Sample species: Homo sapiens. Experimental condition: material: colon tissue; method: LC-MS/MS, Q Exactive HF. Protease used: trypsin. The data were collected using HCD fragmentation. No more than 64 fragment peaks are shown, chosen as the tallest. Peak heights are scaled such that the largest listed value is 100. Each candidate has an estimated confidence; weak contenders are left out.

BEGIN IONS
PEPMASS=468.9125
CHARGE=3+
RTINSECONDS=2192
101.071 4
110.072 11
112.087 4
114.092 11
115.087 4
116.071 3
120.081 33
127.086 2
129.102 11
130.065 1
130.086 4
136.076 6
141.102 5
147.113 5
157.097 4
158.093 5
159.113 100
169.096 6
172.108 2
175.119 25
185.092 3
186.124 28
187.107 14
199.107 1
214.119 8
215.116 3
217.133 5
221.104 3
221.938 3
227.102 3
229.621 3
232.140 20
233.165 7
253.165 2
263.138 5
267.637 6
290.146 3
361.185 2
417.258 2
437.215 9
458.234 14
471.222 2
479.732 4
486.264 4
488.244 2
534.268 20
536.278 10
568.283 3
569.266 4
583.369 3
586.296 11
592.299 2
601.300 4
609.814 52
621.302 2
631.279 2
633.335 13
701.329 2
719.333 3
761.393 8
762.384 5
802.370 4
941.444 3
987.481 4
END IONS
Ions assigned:
175.119	y1 +R
232.140	y2 +G
361.185	y3 +E
458.234	y4 +P
229.621	y4++
586.296	y5 +Q
701.329	y6 +D
802.370	y7 +T
479.732	y8++ +R
536.278	y9++ +L
609.814	y10++ +F
187.107	b2 +SV
158.093	y1-NH3
215.116	y2-NH3
568.283	y5-H2O
569.266	y5-NH3
941.444	y8-NH3
471.222	y8-NH3++
601.300	y10-NH3++
169.096	b2-H2O
159.113	a2
199.107	internal-PE-CO
227.102	internal-PE
417.258	internal-FLR
486.264	internal-LRTD
101.071	immonium Q
112.087	immonium R-NH3
120.081	immonium F
Rank 1: SVFLRTDQPEGR
Match confidence: very strong
Mods: none; Elemental formula: C60H97N19O20; Mass error: -0.0 ppm; Cleavages seen: 10 of 11; Protein match: Calpain-5 (CAPN5, O15484); Protein's organism: Homo sapiens; Neutral mass: 1403.716 Da